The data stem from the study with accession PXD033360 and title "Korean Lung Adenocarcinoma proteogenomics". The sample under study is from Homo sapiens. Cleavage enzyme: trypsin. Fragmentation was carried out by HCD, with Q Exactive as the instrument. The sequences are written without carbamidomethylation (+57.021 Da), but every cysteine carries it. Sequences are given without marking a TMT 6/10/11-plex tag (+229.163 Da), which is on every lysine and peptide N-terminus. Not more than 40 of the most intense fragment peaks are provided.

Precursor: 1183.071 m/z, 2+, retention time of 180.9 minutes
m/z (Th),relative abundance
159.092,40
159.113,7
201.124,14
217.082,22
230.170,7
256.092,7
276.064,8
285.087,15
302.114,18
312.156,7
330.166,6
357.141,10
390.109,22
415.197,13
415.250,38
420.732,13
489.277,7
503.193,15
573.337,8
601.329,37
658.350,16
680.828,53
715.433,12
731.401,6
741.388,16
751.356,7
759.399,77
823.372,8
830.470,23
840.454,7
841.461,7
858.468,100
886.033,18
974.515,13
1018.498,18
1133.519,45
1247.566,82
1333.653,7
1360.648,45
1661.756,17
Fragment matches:
415.25  b2 +GQ
601.33  b3 +W
658.35  b4 +G
759.40  b5 +T
858.47  b6 +V
1018.50  b7 +C
1133.52  b8 +D
1247.57  b9 +N
1360.65  b10 +L
1661.76  b12 +WD
741.39  b5-H2O
840.45  b6-H2O
573.34  a3
731.40  a5
830.47  a6
201.12  internal TV
217.08  internal TD
276.06  internal CD
302.11  internal WD
312.16  internal DLT-H2O
330.17  internal DLT
390.11  internal CDN
415.20  internal LWD
503.19  internal CDNL
159.09  W immonium
230.17  tag ion
841.46  b6-H2O isotope
Proposed peptides:
1. GQWGTVCDNLWDLTDASVV (confidence 99%)
PTMs: only the fixed ones | Cleavages seen: 10 of 18 | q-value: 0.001 | Protein: Galectin-3-binding protein (LGALS3BP, Q08380) | Residues: 43-61 | Protein's organism: Homo sapiens | Neutral mass: 2364.127 Da | Specificity: one end was not made by the enzyme